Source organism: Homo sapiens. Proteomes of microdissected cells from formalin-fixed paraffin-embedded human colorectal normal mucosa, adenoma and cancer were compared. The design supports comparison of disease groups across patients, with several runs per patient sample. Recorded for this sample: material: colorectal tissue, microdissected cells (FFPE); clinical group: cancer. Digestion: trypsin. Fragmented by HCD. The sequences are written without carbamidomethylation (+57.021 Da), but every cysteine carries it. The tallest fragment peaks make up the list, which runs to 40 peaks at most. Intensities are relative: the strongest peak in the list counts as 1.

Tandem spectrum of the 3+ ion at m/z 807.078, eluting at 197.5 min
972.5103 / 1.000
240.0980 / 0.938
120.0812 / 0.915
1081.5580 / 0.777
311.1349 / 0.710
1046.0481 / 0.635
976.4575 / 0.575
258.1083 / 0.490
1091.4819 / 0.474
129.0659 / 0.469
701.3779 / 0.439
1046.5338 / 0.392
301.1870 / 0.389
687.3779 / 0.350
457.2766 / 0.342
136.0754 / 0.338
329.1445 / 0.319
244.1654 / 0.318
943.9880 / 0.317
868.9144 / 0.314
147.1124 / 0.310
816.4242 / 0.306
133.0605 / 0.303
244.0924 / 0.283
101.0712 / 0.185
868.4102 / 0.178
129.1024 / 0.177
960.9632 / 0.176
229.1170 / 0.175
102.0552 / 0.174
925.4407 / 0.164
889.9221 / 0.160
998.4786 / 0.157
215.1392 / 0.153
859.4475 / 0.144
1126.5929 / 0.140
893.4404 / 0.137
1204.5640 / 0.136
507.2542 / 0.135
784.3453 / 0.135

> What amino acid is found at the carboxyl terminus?
The residue is lysine (K).

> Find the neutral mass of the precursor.
The value is 2418.212 Da, the product of (m/z − 1.00728) and 3.

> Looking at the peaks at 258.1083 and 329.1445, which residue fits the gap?
The residue mass of alanine (A) is 71.0371, which matches the gap of 71.0362.

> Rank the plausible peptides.
EQAFGGLTRALALDCEMVGVGPK (prob. 99%)

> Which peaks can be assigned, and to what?
101.0712 is immonium Q, 102.0552 is a1, 120.0812 is immonium F, 129.1024 is y1-H2O, 147.1124 is y1, 215.1392 is internal LT, 229.1170 is internal LD, 240.0980 is b2-H2O, 244.1654 is y2, 258.1083 is b2, 301.1870 is y3, 311.1349 is b3-H2O, 329.1445 is b3, 457.2766 is y5, 687.3779 is y7, 816.4242 is y8, 943.9880 is y18++, 972.5103 is y19++, 976.4575 is y9, 1046.0481 is y20++, 1081.5580 is y21++, 1091.4819 is y10, 1126.5929 is b11-H2O, 1204.5640 is y11

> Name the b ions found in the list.
b2 and b3.

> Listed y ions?
y1, y2, y3, y5, y7, y8, y9, y10, y11, y18, y19, y20 and y21.

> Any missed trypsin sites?
missed=1; after R9.